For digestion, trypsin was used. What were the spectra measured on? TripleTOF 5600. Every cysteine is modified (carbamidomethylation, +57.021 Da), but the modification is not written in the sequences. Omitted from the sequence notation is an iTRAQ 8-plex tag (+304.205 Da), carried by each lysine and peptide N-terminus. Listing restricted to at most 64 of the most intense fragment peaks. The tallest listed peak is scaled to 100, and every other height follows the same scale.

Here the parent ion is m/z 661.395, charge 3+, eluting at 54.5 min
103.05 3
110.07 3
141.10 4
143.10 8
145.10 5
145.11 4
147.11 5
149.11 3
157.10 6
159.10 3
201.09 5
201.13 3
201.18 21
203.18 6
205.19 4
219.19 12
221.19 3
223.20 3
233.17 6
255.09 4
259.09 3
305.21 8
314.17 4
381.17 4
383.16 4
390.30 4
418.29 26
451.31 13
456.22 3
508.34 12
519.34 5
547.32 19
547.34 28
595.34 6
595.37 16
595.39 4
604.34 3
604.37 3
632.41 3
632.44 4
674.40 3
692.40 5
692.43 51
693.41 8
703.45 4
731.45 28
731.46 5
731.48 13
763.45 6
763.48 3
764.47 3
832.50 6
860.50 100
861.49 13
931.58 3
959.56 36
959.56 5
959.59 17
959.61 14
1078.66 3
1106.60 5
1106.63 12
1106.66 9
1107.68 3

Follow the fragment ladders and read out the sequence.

The neutral mass calculated from the precursor m/z 661.395 and charge 3+ is 1981.163 Da.

We read the y series from the C-terminus, starting from water plus a proton (19.018):
y1 451.31: +432.29 = K(+304.21)
y2 508.34: +57.03 = G
y3 595.37: +87.03 = S
y4 692.43: +97.06 = P
y5 763.45: +71.02 = A
Spacing between the final y ion and MH+: 1218.72 = a gap that this step does not resolve

Reading from the N-terminal end, the b series starts at a proton (1.007):
b1 418.29: +417.28 = L/I with the terminal +304.21
b2 547.34: +129.05 = E
b4 731.46: +184.12 = a gap (could be A + L/I, in either order)
b5 860.50: +129.04 = E
b6 959.56: +99.06 = V
b7 1106.63: +147.07 = F

Given the precursor mass, the b ion at 1106.63 and the y ion at 763.45 break bonds that are 113.10 apart: L/I

Reading, N- to C-terminus: LE{184.12}EVFLAPSGK (unresolved stretches are given as masses). Read L as L or I.

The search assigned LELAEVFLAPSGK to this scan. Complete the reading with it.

- LA: calculated 184.121, observed 184.12
Total: 1981.171 Da calculated, 1981.163 Da from the precursor.

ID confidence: 0.99
Fragment assignments: 201.09 internal AE, 305.21 tag ion, 314.17 internal ELA, 390.30 a1, 418.29 b1, 451.31 y1, 508.34 y2, 519.34 a2, 547.34 b2, 595.37 y3, 674.40 y4-H2O, 692.43 y4, 731.46 b4, 763.45 y5, 832.50 a5, 860.50 b5, 959.56 b6, 1106.63 b7